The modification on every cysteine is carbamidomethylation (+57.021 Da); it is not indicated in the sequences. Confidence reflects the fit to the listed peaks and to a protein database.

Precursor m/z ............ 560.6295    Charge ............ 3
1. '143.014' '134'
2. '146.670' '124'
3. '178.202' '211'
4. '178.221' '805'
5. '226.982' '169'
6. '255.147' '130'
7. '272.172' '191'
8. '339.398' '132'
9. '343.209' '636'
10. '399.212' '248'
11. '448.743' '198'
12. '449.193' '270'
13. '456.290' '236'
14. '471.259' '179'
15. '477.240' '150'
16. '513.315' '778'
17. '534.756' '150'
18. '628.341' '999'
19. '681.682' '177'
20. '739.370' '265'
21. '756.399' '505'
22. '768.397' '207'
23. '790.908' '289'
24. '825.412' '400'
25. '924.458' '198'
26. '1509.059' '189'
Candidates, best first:
1) VPEQK(gg)EVQDGIAPR | firm
Calculated mass: 1678.8638 Da | Error: +1.7 ppm | Intensity explained: 58% | Cleavages seen: 8 of 13 | Organism: Homo sapiens | Order taken from the database: P2-E6, P13-R14
Labelled peaks: 255.147 -> y(2)-NH3, 272.172 -> y(2), 343.209 -> y(3), 456.290 -> y(4), 471.259 -> K(gg)EV internal, 513.315 -> y(5), 628.341 -> y(6), 739.370 -> y(7)-NH3, 756.399 -> y(7), 790.908 -> y(13)++, 825.412 -> b(6)

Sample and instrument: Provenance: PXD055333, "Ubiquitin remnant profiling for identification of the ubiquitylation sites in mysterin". Taxonomy: Homo sapiens. The sample: strain: HEK293T; material: cells; genotype: mysterin RING finger mutant (H4014N) overexpression; extract: K-ε-GG ubiquitin remnant peptide enrichment. Enzyme used for proteolysis: trypsin. For these measurements the instrument was Orbitrap Fusion Lumos and fragmentation was done by HCD.